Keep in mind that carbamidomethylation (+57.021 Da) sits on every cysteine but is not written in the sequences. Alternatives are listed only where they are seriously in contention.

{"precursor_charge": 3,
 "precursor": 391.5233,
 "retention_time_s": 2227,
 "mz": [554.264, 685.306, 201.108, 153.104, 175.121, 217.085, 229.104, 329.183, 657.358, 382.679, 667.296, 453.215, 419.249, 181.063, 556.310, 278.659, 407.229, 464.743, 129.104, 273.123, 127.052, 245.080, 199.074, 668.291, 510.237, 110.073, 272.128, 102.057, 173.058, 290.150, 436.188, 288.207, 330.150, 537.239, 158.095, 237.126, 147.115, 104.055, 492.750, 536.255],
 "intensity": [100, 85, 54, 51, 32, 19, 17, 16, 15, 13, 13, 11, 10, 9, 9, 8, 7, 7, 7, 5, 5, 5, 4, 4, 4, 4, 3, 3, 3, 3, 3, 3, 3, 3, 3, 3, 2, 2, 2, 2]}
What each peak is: 102.06 [immonium E] | 104.06 [immonium M] | 110.07 [immonium H] | 158.10 [y(1)-NH3+] | 175.12 [y(1)+] | 217.09 [a(2)+] | 245.08 [b(2)+] | 272.13 [int DGV] | 278.66 [y(4)++] | 288.21 [y(2)+] | 329.18 [y(5)++] | 407.23 [y(7)++] | 419.25 [y(3)+] | 464.74 [y(8)++] | 556.31 [y(4)+] | 657.36 [y(5)+]
ID: DEDGVTHMLR [0.99]
PTMs: none
Chemical formula: C47H77N15O18S
Theoretical neutral mass: 1171.5292 Da
Share of listed intensity explained: 26%
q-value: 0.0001
Species: Carnobacterium divergens
Precursor neutral mass: 1171.548 Da

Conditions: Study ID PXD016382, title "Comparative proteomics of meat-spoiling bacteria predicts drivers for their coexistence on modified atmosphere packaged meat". Proteolysis: trypsin. The measurements used Q Exactive HF-X as the mass spectrometer and HCD for fragmentation.